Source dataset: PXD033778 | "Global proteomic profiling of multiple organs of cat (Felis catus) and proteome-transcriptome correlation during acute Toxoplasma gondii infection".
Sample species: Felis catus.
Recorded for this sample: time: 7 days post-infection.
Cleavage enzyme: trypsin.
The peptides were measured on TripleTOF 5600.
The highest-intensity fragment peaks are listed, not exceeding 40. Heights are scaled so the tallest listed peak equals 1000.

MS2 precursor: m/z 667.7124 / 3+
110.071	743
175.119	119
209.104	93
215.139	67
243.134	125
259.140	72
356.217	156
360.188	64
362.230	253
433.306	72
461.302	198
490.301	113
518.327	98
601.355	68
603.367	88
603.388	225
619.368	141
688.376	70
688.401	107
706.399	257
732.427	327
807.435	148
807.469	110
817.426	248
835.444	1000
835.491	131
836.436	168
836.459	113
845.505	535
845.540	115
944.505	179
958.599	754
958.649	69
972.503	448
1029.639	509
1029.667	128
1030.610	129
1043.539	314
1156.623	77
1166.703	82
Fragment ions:
* 175.119 = y1 +R
* 490.301 = y4 +LTT
* 603.388 = y5 +I
* 732.427 = y6 +E
* 845.505 = y7 +I
* 958.599 = y8 +L
* 1029.639 = y9 +A
* 1166.703 = y10 +H
* 362.230 = b1 +(itraq8)-G
* 461.302 = b2 +V
* 518.327 = b3 +G
* 619.368 = b4 +T
* 706.399 = b5 +S
* 835.444 = b6 +E
* 972.503 = b7 +H
* 1043.539 = b8 +A
* 1156.623 = b9 +L
* 259.140 = y2-NH3
* 360.188 = y3-NH3
* 601.355 = b4-H2O
* 688.401 = b5-H2O
* 817.426 = b6-H2O
* 433.306 = a2
* 944.505 = a7
* 209.104 = internal-HA
* 215.139 = internal-LT
* 243.134 = internal-IE
* 356.217 = internal-LIE
* 110.071 = immonium H
Leading candidate: (itraq8)-GVGTSEHALIEILTTR
Assignment confidence: firm
Calculated mass: 2000.1209 Da
Error: -2.8 ppm
Protein match: Annexin (ANXA3, A0ABI7Z9A7)
Order not fixed by the main ion series: L13-T15